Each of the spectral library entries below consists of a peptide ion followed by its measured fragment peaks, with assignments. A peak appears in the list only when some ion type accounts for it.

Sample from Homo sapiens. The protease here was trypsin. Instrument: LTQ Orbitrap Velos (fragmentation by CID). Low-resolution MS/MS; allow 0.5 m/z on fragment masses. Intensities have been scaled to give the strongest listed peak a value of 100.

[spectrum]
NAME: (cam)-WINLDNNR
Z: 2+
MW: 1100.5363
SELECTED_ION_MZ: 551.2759
216.1/8 "a1"
289.2/1 "y2"
329.2/37 "a2"
357.2/16 "b2"
358.2/2 "b2 M+1"
403.2/6 "y3"
471.3/7 "b3"
472.3/2 "b3 M+1"
518.3/12 "y4"
519.3/3 "y4 M+1"
584.4/3 "b4"
585.3/1 "b4 M+1"
631.4/11 "y5"
632.4/3 "y5 M+1"
699.3/3 "b5"
700.3/1 "b5 M+1"
728.4/2 "y6-NH3"
729.4/1 "y6-NH3 M+1"
745.4/100 "y6"
746.4/36 "y6 M+1"
858.5/7 "y7"
859.5/3 "y7 M+1"
Estimated confidence: good